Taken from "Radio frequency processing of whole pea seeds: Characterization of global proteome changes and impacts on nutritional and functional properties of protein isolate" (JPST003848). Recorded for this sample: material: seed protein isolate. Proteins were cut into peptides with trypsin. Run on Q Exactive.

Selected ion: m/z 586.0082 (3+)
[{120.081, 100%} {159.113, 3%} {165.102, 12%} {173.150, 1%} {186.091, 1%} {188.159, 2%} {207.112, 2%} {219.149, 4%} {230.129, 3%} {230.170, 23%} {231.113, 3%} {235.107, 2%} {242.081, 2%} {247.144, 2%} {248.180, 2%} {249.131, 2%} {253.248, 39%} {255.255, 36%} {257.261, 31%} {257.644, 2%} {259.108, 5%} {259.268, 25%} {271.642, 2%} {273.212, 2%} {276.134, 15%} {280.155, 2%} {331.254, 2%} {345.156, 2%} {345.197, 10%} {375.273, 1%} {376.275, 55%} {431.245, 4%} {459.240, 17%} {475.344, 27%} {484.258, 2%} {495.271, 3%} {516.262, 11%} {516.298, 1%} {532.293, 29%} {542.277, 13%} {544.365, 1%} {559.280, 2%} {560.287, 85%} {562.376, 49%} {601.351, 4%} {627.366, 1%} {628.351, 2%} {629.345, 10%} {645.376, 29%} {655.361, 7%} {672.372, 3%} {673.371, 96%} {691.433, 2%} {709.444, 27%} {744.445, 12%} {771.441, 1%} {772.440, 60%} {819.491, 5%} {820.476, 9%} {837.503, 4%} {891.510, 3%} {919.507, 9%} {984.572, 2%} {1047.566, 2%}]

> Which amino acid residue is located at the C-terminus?
K (lysine).

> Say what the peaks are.
376.275: y1 +K[+229.1629], 475.344: y2 +V, 562.376: y3 +S, 709.444: y4 +F, 837.503: y5 +Q, 984.572: y6 +F, 345.197: b1 +[+229.1629]-D, 459.240: b2 +N, 560.287: b3 +T, 673.371: b4 +L, 772.440: b5 +V, 919.507: b6 +F, 1047.566: b7 +Q, 544.365: y3-H2O, 691.433: y4-H2O, 819.491: y5-H2O, 820.476: y5-NH3, 542.277: b3-H2O, 655.361: b4-H2O, 431.245: a2, 532.293: a3, 645.376: a4, 744.445: a5, 891.510: a6, 207.112: internal FS-CO, 219.149: internal VF-CO, 235.107: internal FS, 247.144: internal VF, 276.134: internal FQ, 120.081: F immonium, 230.170: tag ion

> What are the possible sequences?
[+229.1629]-DNTLVFQFSVK[+229.1629]
Probability: 0.99
Competing matches: none in contention